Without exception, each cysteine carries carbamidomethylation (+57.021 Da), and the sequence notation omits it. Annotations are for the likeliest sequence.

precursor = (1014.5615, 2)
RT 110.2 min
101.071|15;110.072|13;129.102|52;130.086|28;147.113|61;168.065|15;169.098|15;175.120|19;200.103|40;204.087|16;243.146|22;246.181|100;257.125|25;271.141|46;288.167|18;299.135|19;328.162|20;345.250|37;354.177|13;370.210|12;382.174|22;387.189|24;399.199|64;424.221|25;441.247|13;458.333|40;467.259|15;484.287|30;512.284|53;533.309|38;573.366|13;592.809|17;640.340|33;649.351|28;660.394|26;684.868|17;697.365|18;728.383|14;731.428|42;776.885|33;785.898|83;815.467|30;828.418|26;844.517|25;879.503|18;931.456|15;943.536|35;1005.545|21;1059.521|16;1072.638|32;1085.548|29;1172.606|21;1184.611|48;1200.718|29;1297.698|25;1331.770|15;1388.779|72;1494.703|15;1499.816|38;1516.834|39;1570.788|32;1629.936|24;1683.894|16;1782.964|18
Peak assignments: 147.113 [y1 +K], 246.181 [y2 +V], 345.250 [y3 +V], 458.333 [y4 +L], 573.366 [y5 +D], 660.394 [y6 +S], 731.428 [y7 +A], 844.517 [y8 +L], 1072.638 [y10 +EV], 1200.718 [y11 +K], 1331.770 [y12 +M], 1388.779 [y13 +G], 1516.834 [y14 +Q], 1629.936 [y15 +I], 815.467 [y15++], 879.503 [y16++ +Q], 943.536 [y18++ +GA], 200.103 [b3 +AAG], 271.141 [b4 +A], 399.199 [b5 +Q], 512.284 [b6 +I], 640.340 [b7 +Q], 697.365 [b8 +G], 1085.548 [b11 +MKE], 1184.611 [b12 +V], 592.809 [b12++], 1297.698 [b13 +L], 649.351 [b13++], 684.868 [b14++ +A], 728.383 [b15++ +S], 1570.788 [b16 +D], 785.898 [b16++], 1683.894 [b17 +L], 1782.964 [b18 +V], 129.102 [y1-H2O], 130.086 [y1-NH3], 1499.816 [y14-NH3], 382.174 [b5-NH3], 776.885 [b16-H2O++], 243.146 [a4], 484.287 [a6], 1005.545 [p-H2O++], 257.125 [internal GAQ], 328.162 [internal AGAQ], 370.210 [internal QIQ], 387.189 [internal LASD], 441.247 [internal AQIQ], 101.071 [immonium Q]
Match: AAGAQIQGMKEVLASDLVVK - 99%
Modifications: none | Elemental formula: C88H154N24O28S | Calculated monoisotopic mass: 2027.1085 Da | Error: -0.0 ppm | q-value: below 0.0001 | Order not shown by the fragments: none

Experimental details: Organism(s): Mus musculus. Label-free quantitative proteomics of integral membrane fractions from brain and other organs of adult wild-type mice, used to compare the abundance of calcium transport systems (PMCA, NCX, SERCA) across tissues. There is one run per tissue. Sample conditions: genotype: wild type; material: heart; extract: integral membrane fraction (carbonate-extracted); time: adult. The protease here was trypsin.